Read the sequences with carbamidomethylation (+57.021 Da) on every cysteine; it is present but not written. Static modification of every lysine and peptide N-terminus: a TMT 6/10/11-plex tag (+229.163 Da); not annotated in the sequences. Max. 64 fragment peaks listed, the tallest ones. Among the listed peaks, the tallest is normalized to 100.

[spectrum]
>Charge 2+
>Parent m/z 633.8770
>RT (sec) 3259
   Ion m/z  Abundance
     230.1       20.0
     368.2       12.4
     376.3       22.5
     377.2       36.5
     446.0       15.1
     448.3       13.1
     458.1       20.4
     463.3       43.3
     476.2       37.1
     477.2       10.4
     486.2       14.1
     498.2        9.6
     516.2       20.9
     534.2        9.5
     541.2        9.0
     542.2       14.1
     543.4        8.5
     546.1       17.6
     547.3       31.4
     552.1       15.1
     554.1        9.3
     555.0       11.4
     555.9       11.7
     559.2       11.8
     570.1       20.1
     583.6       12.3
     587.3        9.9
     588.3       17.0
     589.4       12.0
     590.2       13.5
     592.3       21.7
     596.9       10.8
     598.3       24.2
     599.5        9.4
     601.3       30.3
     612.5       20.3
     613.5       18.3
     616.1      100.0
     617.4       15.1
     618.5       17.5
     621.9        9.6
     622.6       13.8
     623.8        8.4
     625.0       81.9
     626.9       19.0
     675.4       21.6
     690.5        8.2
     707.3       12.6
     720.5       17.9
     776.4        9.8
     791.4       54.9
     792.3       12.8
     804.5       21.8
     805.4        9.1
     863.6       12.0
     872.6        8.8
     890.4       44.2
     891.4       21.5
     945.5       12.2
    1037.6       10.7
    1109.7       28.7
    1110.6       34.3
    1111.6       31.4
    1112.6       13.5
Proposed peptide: FVAQESK [99%]
Modifications: only the fixed ones; Theoretical neutral mass: 1265.7385 Da; Intensity explained: 37%; Protein match: Pleckstrin homology domain-containing family M member 2 (PLEKHM2, Q8IWE5); Position in protein: 728-734; Protein's organism: Homo sapiens
Annotation: p-H2O(2+) 625.0, y5 791.4, y6 890.4, y2 463.3, b2 476.2, b1 377.2, b3 547.3, y1 376.3, b5 804.5, y3 592.3, b4 675.4, y4 720.5, a2 448.3, y5 M+1 792.3, b2 M+1 477.2, b5 M+1 805.4

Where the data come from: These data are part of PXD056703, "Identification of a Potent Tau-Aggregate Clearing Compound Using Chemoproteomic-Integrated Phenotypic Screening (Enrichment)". Organism(s): Homo sapiens. Conditions of this sample: strain: SH-SY5Y; material: cell lysate; extract: streptavidin enrichment of probe-labelled proteins. Digest: trypsin. Mass spectrometer: Orbitrap Fusion Lumos. Fragmentation method: CID. The fragment scans are low resolution (about ±0.5 m/z).